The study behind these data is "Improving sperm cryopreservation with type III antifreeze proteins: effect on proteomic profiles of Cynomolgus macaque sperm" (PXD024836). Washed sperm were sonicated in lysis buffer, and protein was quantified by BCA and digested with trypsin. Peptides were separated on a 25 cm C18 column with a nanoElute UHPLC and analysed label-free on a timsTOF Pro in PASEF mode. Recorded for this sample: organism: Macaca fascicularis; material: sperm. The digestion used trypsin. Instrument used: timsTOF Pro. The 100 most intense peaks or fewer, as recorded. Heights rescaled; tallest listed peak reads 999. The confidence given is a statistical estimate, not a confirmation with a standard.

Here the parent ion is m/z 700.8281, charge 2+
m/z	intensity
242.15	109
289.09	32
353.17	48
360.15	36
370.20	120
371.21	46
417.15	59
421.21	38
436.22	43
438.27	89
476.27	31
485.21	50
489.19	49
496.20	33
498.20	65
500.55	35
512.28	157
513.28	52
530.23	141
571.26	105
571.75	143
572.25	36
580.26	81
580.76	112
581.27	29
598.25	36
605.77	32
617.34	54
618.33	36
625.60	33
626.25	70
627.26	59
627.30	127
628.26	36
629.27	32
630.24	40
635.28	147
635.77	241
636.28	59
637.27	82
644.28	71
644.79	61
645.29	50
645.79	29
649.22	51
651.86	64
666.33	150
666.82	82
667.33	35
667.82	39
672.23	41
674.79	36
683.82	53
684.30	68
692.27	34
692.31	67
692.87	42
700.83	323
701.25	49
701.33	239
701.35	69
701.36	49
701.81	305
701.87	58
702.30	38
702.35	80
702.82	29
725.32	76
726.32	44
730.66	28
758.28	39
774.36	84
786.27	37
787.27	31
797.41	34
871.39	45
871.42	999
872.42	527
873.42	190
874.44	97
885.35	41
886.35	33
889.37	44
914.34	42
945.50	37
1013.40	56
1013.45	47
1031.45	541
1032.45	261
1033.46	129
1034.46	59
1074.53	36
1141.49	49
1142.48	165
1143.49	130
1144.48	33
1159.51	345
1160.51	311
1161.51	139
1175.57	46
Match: LQQC(+57.02)PFDEHVK
Estimated probability: 0.99
Elemental formula: C61H93N17O19S | Bonds covered: 6 of 10 | Neutral mass: 1399.642 Da | Cleavage: one end was not made by the enzyme | Order not shown by the fragments: P5-F6, E8-K11
Matched peaks: 242.15 b(2), 289.09 int QC(+57.02), 353.17 b(3)-NH3, 370.20 b(3), 371.21 b(3) 13C, 417.15 int QQC(+57.02), 436.22 y(7)^2+, 489.19 int PFDE, 512.28 y(4), 513.28 y(4) 13C, 530.23 b(4), 571.26 y(9)-H2O^2+, 571.75 y(9)-NH3^2+, 572.25 y(9)-NH3^2+ 13C, 580.26 y(9)^2+, 580.76 y(9)^2+ 13C, 626.25 int PFDEH, 627.30 y(5), 635.28 y(10)-H2O^2+, 635.77 y(10)-NH3^2+, 636.28 y(10)-NH3^2+ 13C, 644.28 y(10)^2+, 644.79 y(10)^2+ 13C, 645.29 y(10)^2+ 13C2, 645.79 y(10)^2+ 13C3, 692.31 precursor-NH3^2+, 725.32 int PFDEHV, 726.32 int PFDEHV 13C, 871.42 y(7), 872.42 y(7) 13C, 873.42 y(7) 13C2, 889.37 b(7), 1013.45 y(8)-H2O, 1031.45 y(8), 1032.45 y(8) 13C, 1033.46 y(8) 13C2, 1034.46 y(8) 13C3, 1141.49 y(9)-H2O, 1142.48 y(9)-NH3, 1143.49 y(9)-NH3 13C, 1144.48 y(9)-NH3 13C2, 1159.51 y(9), 1160.51 y(9) 13C, 1161.51 y(9) 13C2